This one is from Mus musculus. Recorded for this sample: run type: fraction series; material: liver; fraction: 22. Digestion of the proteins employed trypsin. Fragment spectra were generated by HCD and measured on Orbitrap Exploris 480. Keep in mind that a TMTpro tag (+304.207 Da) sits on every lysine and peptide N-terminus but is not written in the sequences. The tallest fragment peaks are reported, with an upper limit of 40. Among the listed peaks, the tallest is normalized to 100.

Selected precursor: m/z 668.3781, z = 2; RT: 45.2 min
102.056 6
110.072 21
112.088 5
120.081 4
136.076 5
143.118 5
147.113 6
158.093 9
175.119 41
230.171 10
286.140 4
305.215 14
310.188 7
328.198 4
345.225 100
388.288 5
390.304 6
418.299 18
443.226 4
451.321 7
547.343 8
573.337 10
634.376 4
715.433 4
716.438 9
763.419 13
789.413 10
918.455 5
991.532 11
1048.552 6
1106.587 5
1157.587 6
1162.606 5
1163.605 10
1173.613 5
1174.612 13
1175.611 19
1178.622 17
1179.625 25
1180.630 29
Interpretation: LESELDGLR [0.99]
Mods: only the fixed ones
Matched intensity: 56%
Bond coverage: 7 of 8
From protein: 3-hydroxyanthranilate 3,4-dioxygenase (Haao, Q78JT3)
Position in protein: 109-117
Protein's organism: Mus musculus
Ion assignments: 175.12 y1, 345.23 y3, 573.34 y5, 789.41 y7, 918.46 y8, 418.30 b1, 547.34 b2, 634.38 b3, 763.42 b4, 991.53 b6, 1048.55 b7, 158.09 y1-NH3, 328.20 y3-NH3, 443.23 y4-NH3, 390.30 a1, 286.14 internal LDG, 102.06 E immonium, 112.09 R-NH3 immonium, 305.22 intact tag